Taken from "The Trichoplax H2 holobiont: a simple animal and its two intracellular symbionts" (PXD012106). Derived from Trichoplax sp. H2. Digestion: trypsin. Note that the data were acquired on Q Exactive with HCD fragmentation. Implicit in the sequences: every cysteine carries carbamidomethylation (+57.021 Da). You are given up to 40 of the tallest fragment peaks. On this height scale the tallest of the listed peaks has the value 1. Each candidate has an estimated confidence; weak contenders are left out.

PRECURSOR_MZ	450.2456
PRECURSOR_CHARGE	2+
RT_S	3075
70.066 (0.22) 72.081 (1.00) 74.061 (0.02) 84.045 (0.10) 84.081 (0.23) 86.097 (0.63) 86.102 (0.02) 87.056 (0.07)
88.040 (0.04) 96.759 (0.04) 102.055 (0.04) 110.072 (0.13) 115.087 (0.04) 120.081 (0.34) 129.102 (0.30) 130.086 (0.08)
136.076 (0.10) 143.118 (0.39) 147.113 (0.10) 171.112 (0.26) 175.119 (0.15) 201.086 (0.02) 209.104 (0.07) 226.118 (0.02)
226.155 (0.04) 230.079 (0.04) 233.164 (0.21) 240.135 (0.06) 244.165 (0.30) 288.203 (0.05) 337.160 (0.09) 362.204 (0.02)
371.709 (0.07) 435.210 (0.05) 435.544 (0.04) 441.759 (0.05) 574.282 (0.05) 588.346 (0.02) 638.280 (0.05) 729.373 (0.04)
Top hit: VAAEEGVPK, probability 90%
Modified residues: none
Molecular formula: C39H66N10O14
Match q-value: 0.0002
Protein match: Mitochondrial dicarboxylate carrier (TRIADDRAFT_21144, B3RMT7)
Fragment assignments: 70.066 imm. P, 72.081 imm. V, 84.045 imm. E-18, 84.081 imm. K-17, 102.055 imm. E, 129.102 y1-18, 130.086 y1-17, 143.118 a2, 147.113 y1, 171.112 b2, 201.086 internal AE, 226.155 y2-18, 244.165 y2, 729.373 y7